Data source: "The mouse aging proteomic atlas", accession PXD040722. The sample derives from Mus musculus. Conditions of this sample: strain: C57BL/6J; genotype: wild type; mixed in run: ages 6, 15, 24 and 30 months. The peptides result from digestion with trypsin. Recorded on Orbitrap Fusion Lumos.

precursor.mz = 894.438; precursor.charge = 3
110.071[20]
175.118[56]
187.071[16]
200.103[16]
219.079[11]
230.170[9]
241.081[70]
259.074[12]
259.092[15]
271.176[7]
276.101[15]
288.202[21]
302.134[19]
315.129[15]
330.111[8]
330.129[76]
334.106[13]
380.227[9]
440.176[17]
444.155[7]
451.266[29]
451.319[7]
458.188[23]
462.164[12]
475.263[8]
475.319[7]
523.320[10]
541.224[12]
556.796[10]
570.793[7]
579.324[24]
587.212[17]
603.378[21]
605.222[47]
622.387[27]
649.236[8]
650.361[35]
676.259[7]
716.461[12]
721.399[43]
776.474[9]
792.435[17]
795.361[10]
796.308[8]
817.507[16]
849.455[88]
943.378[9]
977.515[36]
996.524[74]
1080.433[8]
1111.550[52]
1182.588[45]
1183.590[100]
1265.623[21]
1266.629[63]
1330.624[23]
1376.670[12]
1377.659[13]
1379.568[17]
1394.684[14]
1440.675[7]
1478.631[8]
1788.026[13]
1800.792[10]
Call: (+304.21)-GLQLTPGIGGM(+15.99)QQHFFDDEDR
Est. probability: 0.90
PTMs: a TMTpro tag on the N-terminus and oxidation on M11
Calculated monoisotopic mass: 2680.2876 Da
Intensity explained: 12%
Backbone bonds with an ion: 9 of 20
Protein match: Nucleoprotein TPR (Tpr, F6ZDS4)
Species: Mus musculus
Annotation: 175.118 = y1, 649.236 = y5, 796.308 = y6, 943.378 = y7, 1080.433 = y8, 475.319 = b2, 603.378 = b3, 716.461 = b4, 817.507 = b5, 1800.792 = y16-CH4SO, 110.071 = immonium H